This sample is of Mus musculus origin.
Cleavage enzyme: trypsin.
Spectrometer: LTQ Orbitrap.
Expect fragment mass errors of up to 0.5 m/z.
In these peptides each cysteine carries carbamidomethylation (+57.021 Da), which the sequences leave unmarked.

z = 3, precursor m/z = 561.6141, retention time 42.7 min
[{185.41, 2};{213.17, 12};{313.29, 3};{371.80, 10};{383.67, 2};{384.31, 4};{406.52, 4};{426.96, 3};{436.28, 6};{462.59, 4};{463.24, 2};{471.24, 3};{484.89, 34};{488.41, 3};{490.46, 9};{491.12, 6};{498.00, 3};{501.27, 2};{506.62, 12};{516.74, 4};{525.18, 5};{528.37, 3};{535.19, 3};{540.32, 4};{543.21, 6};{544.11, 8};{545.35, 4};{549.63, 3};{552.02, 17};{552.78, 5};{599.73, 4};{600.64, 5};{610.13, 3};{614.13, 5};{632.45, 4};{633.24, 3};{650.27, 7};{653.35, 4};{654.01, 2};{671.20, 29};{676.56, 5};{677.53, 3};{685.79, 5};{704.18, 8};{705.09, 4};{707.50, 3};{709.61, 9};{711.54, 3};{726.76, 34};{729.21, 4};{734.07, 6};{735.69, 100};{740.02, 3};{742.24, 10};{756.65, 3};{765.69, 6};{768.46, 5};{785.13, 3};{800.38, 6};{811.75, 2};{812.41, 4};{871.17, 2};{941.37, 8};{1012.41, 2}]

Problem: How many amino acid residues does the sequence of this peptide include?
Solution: It has 16 residues.

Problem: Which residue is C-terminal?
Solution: K, lysine.

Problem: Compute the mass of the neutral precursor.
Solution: Using (m/z − 1.00728) × 3, the mass is 1681.820 Da.

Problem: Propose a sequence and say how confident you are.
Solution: VLPMNTGVEAGETACK(+6) (99%)

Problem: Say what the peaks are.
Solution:
213.17: b2
371.80: y7 2+
436.28: y8 2+
506.62: b10 2+
535.19: b11 2+
599.73: b12 2+
614.13: y5
671.20: y6
685.79: b14 2+
726.76: y14-H2O 2+
735.69: y14 2+
742.24: y7
812.41: b8
941.37: b9
1012.41: b10

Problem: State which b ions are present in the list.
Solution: b2, b8, b9, b10, b11, b12 and b14.

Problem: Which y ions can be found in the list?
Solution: y5, y6, y7, y8 and y14.

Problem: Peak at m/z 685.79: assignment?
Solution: m/z 685.79 is assigned as b14 2+, that is, the first 14 residues (VLPMNTGVEAGETA), charge 2+.